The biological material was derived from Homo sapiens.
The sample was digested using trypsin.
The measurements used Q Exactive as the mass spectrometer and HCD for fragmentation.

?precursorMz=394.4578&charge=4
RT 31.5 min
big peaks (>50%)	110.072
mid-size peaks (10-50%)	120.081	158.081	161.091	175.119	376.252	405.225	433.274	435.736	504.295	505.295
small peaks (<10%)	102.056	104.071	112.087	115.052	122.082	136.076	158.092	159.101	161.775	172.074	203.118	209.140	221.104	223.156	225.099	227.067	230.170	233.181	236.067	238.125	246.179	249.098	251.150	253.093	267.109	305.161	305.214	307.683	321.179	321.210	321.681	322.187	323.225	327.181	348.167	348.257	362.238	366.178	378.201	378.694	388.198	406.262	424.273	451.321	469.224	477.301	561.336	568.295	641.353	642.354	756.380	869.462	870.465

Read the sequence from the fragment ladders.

The precursor, m/z 394.4578 with charge state 4+, has neutral mass 1573.802 Da.

y series, read from the C-terminus, beginning at water plus a proton (19.018):
y1 175.119: +156.101 = R
y2 322.187: +147.068 = F
y3 469.224: +147.037 = M(+15.99)
y4 568.295: +99.071 = V
End of the y ladder to MH+: 1006.51 = a gap that this step does not resolve

b ladder, starting at 1.007 for a proton, read from the N-terminus:
b1 376.252: +375.245 = A with the terminal +304.21
b2 505.295: +129.043 = E
b3 642.354: +137.059 = H
b5 870.465: +228.111 = possibly D + L/I, or E + V, or M + P (order not shown)

Across the two ladders, b 870.465 to the complement of y 568.295: 137.06 = H

Combined: [+304.2071]-AEH<gap 228.111>HVM[+15.9949]FR. These steps give only the mass of each gap.

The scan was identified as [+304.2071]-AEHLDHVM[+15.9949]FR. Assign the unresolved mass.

228.111 = LD (calculated 228.111)
Whole peptide: calculated 1573.800 Da, measured 1573.802.

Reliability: very high
Fragment matches:
| m/z | ion |
|---|---|
| 102.056 | Imm-E |
| 110.072 | Imm-H |
| 112.087 | Imm-R-NH3 |
| 120.081 | Imm-F |
| 158.092 | y1-NH3 |
| 175.119 | y1 |
| 223.156 | internal-HL-CO |
| 225.099 | internal-DH-CO |
| 249.098 | internal-EH-H2O |
| 251.150 | internal-HL |
| 253.093 | internal-DH |
| 267.109 | internal-EH |
| 305.161 | y2-NH3 |
| 305.214 | whole tag |
| 321.681 | b3++ |
| 322.187 | y2 |
| 348.257 | a1 |
| 366.178 | internal-HLD |
| 376.252 | b1 |
| 405.225 | y3-CH4SO |
| 435.736 | b5++ |
| 469.224 | y3 |
| 477.301 | a2 |
| 504.295 | y4-CH4SO |
| 505.295 | b2 |
| 568.295 | y4 |
| 641.353 | y5-CH4SO |
| 642.354 | b3 |
| 756.380 | y6-CH4SO |
| 869.462 | y7-CH4SO |
| 870.465 | b5 |